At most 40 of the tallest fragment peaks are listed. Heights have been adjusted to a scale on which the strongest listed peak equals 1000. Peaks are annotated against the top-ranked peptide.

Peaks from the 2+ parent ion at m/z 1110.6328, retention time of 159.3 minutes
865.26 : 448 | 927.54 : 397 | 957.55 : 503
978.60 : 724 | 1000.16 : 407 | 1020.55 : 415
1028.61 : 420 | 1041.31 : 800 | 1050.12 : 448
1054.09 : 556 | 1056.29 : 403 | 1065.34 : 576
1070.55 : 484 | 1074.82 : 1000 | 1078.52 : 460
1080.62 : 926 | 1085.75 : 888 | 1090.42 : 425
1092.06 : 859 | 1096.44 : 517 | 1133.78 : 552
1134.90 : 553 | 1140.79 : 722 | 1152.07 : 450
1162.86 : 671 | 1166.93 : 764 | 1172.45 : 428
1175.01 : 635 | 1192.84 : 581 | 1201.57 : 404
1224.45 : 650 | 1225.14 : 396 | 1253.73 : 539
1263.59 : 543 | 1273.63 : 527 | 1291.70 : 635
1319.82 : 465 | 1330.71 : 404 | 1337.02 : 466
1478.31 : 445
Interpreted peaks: {"957.55": "b7+", "978.60": "y7+", "1028.61": "b8+", "1192.84": "y9+", "1263.59": "y10+"}
Candidate: [TMT6plex]-LLAEETAATISAIEAMK[TMT6plex]
Confidence: 0.90
Modified residues: a TMT 6/10/11-plex tag on the N-terminus and a TMT 6/10/11-plex tag on K17 | Molecular formula: C92[13C]8H172N20[15N]2O31S | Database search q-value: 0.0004 | Species: Homo sapiens | Precursor neutral mass: 2219.251 Da | Residues the ladder does not order: L1-A7, T9-I10, S11-K17

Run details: The sample was obtained from Homo sapiens. Recorded for this sample: fraction: 17. The sample was digested using trypsin. Mass spectrometer: Orbitrap Fusion Lumos. Fragmentation method: CID. Fragment tolerance: 0.5 m/z.